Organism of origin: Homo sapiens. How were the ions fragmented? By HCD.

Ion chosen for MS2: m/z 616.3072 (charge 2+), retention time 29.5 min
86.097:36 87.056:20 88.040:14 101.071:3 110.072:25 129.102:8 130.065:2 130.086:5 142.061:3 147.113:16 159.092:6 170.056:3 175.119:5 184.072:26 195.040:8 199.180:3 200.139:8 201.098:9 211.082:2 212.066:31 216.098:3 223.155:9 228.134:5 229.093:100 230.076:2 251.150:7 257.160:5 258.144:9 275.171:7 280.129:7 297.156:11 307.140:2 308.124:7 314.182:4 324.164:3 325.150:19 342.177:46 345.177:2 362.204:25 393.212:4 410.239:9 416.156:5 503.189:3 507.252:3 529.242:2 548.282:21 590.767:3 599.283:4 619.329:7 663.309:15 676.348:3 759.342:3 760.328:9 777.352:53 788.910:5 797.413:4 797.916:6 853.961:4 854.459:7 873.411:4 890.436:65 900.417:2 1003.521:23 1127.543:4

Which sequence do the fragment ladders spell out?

The 2+ precursor ion, m/z 616.3072, has neutral mass 1230.600 Da.

Beginning at water plus a proton (19.018), read the y ions from the C-terminus:
y1 147.113: +128.095 = K
y2 275.171: +128.058 = Q
y3 362.204: +87.033 = S
y4 548.282: +186.078 = W
y5 663.309: +115.027 = D
y6 777.352: +114.043 = N
y7 890.436: +113.084 = L/I
y8 1003.521: +113.085 = L/I
Whole peptide (MH+) minus the last y ion: 228.09 = a mass that would fit M + P, or N + N

The b series is read from the N-terminus and starts from a proton (1.007):
b2 229.093: +228.086 = a mass that would fit M + P, or N + N
b3 342.177: +113.084 = L/I

Partial sequence: <gap 228.086>LLNDWSQK. Leu and Ile weigh the same, so both are written L.

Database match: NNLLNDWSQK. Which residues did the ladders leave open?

- NN: calculated 228.086, observed 228.086
Whole peptide: calculated 1230.599 Da, measured 1230.600.

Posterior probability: 0.99
Matched peaks: y1 at 147.113, y2 at 275.171, y3 at 362.204, y4 at 548.282, y5 at 663.309, y6 at 777.352, y7 at 890.436, y8 at 1003.521, b2 at 229.093, b3 at 342.177, y1-H2O at 129.102, y1-NH3 at 130.086, y2-H2O at 257.160, y2-NH3 at 258.144, y3-NH3 at 345.177, y6-H2O at 759.342, y6-NH3 at 760.328, y7-NH3 at 873.411, b2-H2O at 211.082, b2-NH3 at 212.066, b3-H2O at 324.164, b3-NH3 at 325.150, a1 at 87.056, a2 at 201.098, a3 at 314.182, NL-CO internal at 200.139, SQ internal at 216.098, NL internal at 228.134, ND internal at 230.076, NDW internal at 416.156, NDWS internal at 503.189, LNDW internal at 529.242, immonium L/I at 86.097, immonium D at 88.040, immonium Q at 101.071, immonium W at 159.092